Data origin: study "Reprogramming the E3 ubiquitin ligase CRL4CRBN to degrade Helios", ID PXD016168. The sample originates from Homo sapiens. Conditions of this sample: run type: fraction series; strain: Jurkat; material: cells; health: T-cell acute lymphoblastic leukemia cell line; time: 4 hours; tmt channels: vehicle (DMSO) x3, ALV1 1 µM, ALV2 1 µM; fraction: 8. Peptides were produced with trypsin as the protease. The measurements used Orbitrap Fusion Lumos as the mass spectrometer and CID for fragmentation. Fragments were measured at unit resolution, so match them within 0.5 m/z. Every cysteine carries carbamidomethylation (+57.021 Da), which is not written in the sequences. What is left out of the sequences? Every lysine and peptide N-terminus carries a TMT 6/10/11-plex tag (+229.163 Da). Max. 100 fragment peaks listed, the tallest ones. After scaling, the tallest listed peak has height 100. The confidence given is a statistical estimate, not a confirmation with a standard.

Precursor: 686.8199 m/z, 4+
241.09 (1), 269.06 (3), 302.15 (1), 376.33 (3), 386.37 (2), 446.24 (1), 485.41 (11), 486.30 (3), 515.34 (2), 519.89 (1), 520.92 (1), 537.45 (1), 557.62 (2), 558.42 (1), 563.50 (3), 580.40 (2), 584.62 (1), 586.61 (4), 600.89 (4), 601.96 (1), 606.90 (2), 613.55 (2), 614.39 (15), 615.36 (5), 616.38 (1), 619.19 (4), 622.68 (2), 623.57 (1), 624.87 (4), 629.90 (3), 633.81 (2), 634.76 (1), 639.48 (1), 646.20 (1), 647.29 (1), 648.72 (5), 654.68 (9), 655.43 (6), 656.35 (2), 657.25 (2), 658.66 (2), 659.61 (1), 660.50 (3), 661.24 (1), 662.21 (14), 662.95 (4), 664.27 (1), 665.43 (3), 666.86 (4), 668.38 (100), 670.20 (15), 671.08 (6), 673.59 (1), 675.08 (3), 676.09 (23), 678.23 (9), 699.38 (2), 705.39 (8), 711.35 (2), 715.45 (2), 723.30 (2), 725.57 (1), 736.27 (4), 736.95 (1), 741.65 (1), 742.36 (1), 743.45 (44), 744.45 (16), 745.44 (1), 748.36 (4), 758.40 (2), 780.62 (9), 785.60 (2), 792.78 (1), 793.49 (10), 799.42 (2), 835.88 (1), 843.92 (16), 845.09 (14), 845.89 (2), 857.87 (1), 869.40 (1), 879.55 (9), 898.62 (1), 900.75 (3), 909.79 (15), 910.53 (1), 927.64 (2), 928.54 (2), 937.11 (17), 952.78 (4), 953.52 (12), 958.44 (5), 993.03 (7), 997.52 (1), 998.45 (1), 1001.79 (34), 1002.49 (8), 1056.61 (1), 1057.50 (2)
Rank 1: VGVEEPSEEDQNEHHWQYFR [0.99]
Bond coverage: 5 of 19 | Protein: Sodium/hydrogen exchanger 7 (SLC9A7, Q96T83) | Location: 539-558 | Precursor neutral mass: 2743.250 Da
Fragment annotation: 668.38 is y15 3+; 743.45 is b5; 1001.79 is y15 2+; 744.45 is b5 isotope; 909.79 is y13 2+; 614.39 is b4; 662.21 is y15-H2O 3+; 485.41 is b3 or y3; 780.62 is y11 2+; 615.36 is b4 isotope; 386.37 is b2